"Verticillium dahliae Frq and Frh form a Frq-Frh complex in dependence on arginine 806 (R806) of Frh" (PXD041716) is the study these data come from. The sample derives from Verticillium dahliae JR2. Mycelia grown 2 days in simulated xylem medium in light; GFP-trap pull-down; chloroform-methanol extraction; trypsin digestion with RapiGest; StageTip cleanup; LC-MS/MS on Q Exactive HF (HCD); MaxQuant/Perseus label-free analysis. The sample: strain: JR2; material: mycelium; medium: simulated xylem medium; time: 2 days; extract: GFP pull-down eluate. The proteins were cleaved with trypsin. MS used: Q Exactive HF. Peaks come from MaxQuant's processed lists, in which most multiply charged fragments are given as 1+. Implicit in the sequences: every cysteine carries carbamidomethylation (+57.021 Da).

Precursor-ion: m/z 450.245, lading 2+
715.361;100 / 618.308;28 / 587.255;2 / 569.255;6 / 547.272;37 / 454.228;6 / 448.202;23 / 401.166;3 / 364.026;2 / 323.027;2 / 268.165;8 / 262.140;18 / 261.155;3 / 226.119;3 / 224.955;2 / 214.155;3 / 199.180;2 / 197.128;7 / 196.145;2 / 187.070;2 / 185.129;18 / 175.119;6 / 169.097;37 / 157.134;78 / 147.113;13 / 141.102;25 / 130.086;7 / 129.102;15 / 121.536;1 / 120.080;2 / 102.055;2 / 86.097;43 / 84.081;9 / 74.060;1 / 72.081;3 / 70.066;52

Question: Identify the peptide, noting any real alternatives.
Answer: AIPAVGEDK - almost certain, 99%

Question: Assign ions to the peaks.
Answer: 715.361 y7 | 157.134 a2 | 70.066 Imm-P | 86.097 Imm-L/I | 169.097 int(PA) | 547.272 y5 | 618.308 y6 | 141.102 int(PA-CO) | 448.202 y4 | 262.140 y2 | 185.129 b2 | 129.102 y1-H2O | 147.113 y1 | 84.081 Imm-K-NH3 | 268.165 int(PAV) | 130.086 y1-NH3 | 454.228 int(PAVGE) | 569.255 int(PAVGED) | 72.081 Imm-V | 401.166 int(VGED) | 187.070 int(GE) | 102.055 Imm-E